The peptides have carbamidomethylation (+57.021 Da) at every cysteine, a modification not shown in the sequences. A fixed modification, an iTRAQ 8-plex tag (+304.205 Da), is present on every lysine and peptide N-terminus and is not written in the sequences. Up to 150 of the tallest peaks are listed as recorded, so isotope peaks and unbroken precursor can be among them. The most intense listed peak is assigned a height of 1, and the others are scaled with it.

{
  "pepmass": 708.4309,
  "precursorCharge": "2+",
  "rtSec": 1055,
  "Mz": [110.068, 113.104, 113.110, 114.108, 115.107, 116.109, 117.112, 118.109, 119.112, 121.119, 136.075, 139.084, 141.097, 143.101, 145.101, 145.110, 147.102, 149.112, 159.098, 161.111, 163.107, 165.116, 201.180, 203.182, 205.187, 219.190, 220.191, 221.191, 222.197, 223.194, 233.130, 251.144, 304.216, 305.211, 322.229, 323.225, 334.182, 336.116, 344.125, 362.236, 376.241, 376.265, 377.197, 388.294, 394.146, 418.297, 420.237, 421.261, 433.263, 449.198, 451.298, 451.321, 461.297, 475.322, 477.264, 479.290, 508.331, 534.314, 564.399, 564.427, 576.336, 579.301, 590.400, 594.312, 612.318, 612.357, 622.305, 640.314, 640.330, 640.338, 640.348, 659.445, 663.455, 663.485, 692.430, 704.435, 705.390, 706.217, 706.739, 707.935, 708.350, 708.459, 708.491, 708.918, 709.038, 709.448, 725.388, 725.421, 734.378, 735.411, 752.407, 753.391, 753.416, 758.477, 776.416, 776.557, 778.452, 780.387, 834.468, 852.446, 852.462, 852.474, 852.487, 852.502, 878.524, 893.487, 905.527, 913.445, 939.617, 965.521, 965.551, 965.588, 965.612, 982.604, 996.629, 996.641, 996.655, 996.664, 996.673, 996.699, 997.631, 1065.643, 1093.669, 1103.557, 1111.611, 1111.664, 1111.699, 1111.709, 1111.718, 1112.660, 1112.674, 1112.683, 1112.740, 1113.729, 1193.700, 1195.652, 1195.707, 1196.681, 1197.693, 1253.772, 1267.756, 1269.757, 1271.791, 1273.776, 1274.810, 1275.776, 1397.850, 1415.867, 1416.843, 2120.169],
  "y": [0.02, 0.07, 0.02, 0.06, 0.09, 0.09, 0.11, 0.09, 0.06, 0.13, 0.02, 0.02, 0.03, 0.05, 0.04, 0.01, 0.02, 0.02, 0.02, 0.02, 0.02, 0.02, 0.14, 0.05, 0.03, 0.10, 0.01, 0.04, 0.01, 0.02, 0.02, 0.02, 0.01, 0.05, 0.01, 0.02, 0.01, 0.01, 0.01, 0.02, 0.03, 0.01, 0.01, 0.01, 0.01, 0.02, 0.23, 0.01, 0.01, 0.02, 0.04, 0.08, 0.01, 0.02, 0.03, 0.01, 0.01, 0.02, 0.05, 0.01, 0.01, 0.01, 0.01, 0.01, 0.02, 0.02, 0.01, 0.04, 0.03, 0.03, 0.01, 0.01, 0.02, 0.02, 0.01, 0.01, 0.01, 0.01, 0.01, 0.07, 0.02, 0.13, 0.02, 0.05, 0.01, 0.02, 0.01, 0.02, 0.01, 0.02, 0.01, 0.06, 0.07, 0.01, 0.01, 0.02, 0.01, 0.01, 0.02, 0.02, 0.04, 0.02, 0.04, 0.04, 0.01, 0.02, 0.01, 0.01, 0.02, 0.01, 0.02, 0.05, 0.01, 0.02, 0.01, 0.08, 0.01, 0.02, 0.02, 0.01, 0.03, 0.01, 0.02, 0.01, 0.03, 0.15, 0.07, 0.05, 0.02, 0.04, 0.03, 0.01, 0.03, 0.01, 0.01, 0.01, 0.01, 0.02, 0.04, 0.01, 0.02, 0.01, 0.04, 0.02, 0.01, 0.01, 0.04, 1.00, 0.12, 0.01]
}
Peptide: N(deam)GYIVIK (very strong, 99%)
Molecular formula: C52[13C]14H110N14[15N]2O17
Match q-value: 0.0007
Precursor neutral mass: 1414.847 Da
Order taken from the database: none
Peak labels: 1415.87 [p], 420.24 [b1], 121.12 [reporter ion], 117.11 [reporter ion], 115.11 [reporter ion], 116.11 [reporter ion], 118.11 [reporter ion], 996.64 [y6], 451.32 [y1], 113.10 [reporter ion], 753.42 [b4], 119.11 [reporter ion], 114.11 [reporter ion], 305.21 [intact tag], 564.40 [y2], 477.26 [b2], 640.33 [b3], 965.55 [b6], 776.56 [y4], 136.08 [Imm-Y], 834.47 [b5-H2O], 852.47 [b5], 612.32 [a3], 939.62 [y5], 113.11 [reporter ion], 735.41 [b4-H2O], 622.31 [b3-H2O]

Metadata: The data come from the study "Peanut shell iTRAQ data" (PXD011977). The sample material stems from Arachis hypogaea. Sample details: run type: fraction series; material: shell; extract: high-pH reversed-phase peptide fraction; itraq channels: mixed treatment conditions. The proteins had been digested by trypsin. The mass spectrometer used for acquisition was TripleTOF 5600.